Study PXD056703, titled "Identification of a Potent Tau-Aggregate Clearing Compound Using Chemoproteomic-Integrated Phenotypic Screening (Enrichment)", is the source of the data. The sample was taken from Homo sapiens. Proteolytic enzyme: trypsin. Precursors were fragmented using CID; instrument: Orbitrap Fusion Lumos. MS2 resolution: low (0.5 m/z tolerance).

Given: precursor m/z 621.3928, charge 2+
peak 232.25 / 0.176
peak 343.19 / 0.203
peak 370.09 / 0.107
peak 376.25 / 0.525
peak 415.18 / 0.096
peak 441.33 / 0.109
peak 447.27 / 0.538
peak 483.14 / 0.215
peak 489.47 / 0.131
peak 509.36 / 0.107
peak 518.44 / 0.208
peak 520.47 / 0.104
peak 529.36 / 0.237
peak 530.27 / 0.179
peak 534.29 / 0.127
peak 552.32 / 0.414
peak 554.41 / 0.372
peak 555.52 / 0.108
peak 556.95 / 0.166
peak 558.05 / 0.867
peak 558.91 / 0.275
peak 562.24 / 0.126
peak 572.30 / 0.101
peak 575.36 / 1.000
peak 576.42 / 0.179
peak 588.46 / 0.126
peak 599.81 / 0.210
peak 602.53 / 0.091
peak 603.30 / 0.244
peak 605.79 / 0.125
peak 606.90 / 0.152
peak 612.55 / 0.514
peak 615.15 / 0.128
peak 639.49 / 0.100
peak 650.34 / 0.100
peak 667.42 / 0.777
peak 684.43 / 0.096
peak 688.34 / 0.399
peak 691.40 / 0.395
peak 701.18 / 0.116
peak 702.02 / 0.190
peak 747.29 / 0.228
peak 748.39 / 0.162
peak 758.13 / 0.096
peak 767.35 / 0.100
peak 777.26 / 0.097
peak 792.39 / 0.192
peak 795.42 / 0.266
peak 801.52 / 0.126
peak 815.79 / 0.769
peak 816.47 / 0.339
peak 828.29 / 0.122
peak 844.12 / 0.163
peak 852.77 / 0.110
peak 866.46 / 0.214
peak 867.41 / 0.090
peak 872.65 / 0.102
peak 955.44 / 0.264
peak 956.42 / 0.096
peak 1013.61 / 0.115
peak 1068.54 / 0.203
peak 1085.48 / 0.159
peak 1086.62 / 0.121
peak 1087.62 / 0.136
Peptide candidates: {"LGAQALLGAAK[TMT6plex]": "99%"}
PTMs: a TMT 6/10/11-plex tag on K11; Theoretical neutral mass: 1240.7706 Da; Intensity explained: 39%; Backbone bonds with an ion: 7 of 10; Precursor neutral mass: 1240.771 Da; Order taken from the database: L1-Q4
Fragment ions: y4 575.36, b7 667.42, y2 447.27, y1 376.25, prec-H2O²⁺ 612.55, y5 688.34, b6 554.41, b9 795.42, b10 866.46, y3 518.44, y4 isotope 576.42, y6 801.52, b5 441.33, b6 isotope 555.52, b4 370.09, y7 872.65, b7-NH3 650.34, b10 isotope 867.41